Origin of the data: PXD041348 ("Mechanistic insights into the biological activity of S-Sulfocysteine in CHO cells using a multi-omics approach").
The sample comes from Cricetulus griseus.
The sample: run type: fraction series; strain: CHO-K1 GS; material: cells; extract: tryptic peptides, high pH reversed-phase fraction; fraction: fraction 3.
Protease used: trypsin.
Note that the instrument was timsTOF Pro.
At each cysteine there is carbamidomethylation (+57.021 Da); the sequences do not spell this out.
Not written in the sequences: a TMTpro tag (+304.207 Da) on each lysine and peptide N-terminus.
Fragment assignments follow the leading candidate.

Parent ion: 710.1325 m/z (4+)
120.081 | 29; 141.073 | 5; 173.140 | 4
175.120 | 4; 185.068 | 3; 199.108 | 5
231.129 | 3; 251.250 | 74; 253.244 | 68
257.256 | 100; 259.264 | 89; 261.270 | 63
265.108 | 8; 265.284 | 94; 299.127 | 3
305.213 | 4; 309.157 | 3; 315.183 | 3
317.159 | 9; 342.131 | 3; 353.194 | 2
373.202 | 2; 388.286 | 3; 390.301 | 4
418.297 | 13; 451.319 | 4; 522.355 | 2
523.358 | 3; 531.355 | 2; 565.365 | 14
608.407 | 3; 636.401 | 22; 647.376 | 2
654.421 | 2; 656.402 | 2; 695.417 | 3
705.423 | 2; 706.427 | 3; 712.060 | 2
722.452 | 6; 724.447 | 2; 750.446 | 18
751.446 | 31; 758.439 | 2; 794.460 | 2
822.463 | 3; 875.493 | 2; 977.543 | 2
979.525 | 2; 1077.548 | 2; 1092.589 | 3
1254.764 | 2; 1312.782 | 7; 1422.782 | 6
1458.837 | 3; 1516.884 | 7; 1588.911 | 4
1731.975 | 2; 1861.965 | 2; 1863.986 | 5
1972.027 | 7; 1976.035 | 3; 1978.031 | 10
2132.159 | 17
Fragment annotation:
  451.319 y1
  522.355 y2
  822.463 y5
  1254.764 y6
  758.439 y9^2
  1861.965 y12
  418.297 b1
  565.365 b2
  636.401 b3
  750.446 b4
  390.301 a1
  608.407 a3
  722.452 a4
  120.081 imm. F
  305.213 cleaved tag
ID: IFANPEDCAGFGKGENAK 0.90
Modifications: only the fixed ones; Molecular formula: C107[13C]21H200N26[15N]6O37S; Theoretical neutral mass: 2836.4999 Da; Explained intensity: 16%; Cleavages seen: 10 of 17; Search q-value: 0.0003; Measured neutral mass: 2836.501 Da